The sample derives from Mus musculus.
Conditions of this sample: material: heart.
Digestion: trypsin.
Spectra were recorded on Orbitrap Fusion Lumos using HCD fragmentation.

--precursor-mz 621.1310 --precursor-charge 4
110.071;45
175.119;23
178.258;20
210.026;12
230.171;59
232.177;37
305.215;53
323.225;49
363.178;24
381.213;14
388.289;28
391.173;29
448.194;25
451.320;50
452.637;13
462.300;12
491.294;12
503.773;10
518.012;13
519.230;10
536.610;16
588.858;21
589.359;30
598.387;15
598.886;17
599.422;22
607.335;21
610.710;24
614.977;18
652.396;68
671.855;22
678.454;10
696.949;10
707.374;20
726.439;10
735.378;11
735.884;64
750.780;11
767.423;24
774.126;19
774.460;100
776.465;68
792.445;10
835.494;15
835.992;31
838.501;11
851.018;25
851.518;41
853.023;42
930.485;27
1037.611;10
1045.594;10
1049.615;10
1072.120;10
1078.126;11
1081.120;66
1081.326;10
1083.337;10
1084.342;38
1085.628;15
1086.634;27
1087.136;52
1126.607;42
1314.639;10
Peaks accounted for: y1 (451.32), y4 (652.40), y5 (767.42), y6 (930.49), y8 (1126.61), b1 (491.29), b2++ (462.30), b3++ (678.45), b3+++ (452.64), b5+++ (518.01), b7+++ (610.71), tag ion (305.22)
Best candidate: [TMTpro]-WK[TMTpro]K[TMTpro]PVYDGGSK[TMTpro]
Certainty: 99%
Modifications: a TMTpro tag on the N-terminus, a TMTpro tag on K2, a TMTpro tag on K3 and a TMTpro tag on K11
Theoretical neutral mass: 2480.4898 Da
Precursor error: +2.1 ppm
Cleavages seen: 7 of 10
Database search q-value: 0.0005
From protein: Titin (Ttn, A2ASS6)
Location: 26412-26422
Species: Mus musculus
Observed mass: 2480.495 Da
Order not fixed by the main ion series: P4-V5, G8-S10